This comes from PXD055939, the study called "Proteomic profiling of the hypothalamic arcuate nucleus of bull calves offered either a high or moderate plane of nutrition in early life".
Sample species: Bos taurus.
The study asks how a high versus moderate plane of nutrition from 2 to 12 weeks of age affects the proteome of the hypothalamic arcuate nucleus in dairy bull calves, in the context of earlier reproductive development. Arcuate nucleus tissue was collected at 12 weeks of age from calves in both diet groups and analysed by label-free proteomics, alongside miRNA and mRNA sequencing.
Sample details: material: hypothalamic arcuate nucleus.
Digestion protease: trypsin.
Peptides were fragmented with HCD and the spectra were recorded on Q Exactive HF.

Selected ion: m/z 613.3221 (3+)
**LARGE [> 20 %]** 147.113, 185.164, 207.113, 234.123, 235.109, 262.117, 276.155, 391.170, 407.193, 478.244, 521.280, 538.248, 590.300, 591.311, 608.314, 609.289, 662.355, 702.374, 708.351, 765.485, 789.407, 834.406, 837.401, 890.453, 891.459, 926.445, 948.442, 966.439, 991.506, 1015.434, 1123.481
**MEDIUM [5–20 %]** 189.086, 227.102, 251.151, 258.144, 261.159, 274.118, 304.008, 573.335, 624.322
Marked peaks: 834.41 = b8, 891.46 = y8, 608.31 = b6, 662.36 = y6, 147.11 = y1, 590.30 = b6-H2O, 276.16 = y2, 591.31 = y5, 407.19 = y3, 521.28 = b5, 251.15 = b2, 258.14 = y2-H2O, 624.32 = b12 2+
Candidate: HLQAASPELTQAAIMEK
Probability: 99%
Not ruled out: none found
Modified residues: none
Monoisotopic mass: 1836.9404 Da
Precursor error: +2.2 ppm
Cleavages seen: 10 of 16
Organism: Bos taurus
Observed mass: 1836.944 Da
Stretches of unproven order: H1-L2, Q3-A5, P7-E8, T10-Q11, A13-I14
Probable second peptide in the scan: SFTTSEGDLLR [z=2] - 235.11 = b2, 573.34 = y5, 702.37 = y6, 789.41 = y7, 890.45 = y8, 991.51 = y9